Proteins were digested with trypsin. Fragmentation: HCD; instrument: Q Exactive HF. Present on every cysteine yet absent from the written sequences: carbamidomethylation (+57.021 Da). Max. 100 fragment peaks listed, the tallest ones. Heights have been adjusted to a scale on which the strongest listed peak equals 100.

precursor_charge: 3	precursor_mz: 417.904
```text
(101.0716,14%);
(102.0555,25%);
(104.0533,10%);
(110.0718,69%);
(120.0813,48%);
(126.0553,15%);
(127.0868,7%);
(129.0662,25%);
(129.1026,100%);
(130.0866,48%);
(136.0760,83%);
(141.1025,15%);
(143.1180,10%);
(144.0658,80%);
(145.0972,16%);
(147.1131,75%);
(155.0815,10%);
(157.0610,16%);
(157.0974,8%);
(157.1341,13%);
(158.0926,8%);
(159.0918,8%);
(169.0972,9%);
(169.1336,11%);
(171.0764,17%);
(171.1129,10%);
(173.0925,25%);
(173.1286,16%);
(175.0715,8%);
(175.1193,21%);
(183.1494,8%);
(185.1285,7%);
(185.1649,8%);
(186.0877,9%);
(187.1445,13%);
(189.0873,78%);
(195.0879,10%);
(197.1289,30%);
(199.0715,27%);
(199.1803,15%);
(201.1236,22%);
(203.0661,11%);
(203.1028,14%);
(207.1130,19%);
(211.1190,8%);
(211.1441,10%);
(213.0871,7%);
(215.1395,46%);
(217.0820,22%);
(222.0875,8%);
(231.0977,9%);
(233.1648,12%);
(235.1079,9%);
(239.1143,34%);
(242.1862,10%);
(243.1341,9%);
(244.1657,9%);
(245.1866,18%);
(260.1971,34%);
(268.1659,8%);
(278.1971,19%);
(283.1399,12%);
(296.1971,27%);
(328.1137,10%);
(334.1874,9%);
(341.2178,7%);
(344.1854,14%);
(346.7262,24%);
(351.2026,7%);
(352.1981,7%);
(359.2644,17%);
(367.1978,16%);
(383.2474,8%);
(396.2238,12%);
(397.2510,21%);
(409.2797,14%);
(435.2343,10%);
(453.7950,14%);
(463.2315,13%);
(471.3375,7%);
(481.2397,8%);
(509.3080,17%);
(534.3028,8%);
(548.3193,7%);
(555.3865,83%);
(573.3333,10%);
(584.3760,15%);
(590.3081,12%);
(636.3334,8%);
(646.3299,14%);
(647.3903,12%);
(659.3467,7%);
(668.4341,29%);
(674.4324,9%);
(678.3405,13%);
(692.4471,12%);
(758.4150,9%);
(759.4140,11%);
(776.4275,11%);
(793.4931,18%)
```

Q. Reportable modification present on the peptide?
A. Nope.

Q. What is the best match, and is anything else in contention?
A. DTEITHPVVLK (very high)

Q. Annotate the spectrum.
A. y(1)-H2O (129.1026), y(5) (555.3865), a(2) (189.0873), y(1) (147.1131), imm. H (110.0718), y(1)-NH3 (130.0866), y(2) (260.1971), b(2)-H2O (199.0715), internal PVV (296.1971), imm. E (102.0555), y(6)²⁺ (346.7262), b(2) (217.0820), y(7)²⁺ (397.2510), y(5)²⁺ (278.1971), y(7) (793.4931), y(9)-H2O²⁺ (509.3080), y(3) (359.2644), y(8)²⁺ (453.7950), internal PVVL (409.2797), y(6) (692.4471), b(3)-H2O (328.1137), internal THPV (435.2343), y(2)-H2O (242.1862), internal HPV (334.1874), internal EITH (481.2397), internal ITH (352.1981)

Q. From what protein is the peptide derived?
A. Eukaryotic translation initiation factor 3 subunit C (LOC116296209, A0A6P8I552, Actinia tenebrosa), residues 291 to 301.

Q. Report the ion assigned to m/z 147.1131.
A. m/z 147.1131 is labelled y(1), which refers to the last residue (K), charge 1+.

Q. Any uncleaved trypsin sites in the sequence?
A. None.

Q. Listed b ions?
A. b2.